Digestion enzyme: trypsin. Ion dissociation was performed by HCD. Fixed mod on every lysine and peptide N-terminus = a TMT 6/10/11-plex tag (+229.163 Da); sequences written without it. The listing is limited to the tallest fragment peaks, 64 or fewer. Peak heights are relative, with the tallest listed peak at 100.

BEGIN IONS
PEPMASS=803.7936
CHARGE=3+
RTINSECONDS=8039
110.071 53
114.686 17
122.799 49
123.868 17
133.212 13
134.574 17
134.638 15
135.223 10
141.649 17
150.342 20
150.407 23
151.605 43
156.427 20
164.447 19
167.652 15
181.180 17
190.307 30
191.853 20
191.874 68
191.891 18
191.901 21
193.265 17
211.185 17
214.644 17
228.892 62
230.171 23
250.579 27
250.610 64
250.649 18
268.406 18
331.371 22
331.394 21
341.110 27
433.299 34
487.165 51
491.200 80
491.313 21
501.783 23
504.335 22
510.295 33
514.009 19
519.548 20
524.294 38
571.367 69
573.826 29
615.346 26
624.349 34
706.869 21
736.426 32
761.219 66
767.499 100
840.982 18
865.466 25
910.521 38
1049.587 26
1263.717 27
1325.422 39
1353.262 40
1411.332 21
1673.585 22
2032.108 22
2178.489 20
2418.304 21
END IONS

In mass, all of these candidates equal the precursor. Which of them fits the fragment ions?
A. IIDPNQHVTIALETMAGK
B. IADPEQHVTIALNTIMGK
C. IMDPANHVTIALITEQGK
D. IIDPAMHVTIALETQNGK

A.

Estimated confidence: 0.99
Fragment ions: 110.07 is Imm-H, 230.17 is whole tag, 433.30 is y2, 504.34 is y3, 524.29 is b7 2+, 571.37 is b3, 573.83 is b8 2+, 615.35 is b9-H2O 2+, 624.35 is b9 2+, 736.43 is y5, 865.47 is y6, 910.52 is b6, 1049.59 is y8, 1263.72 is y10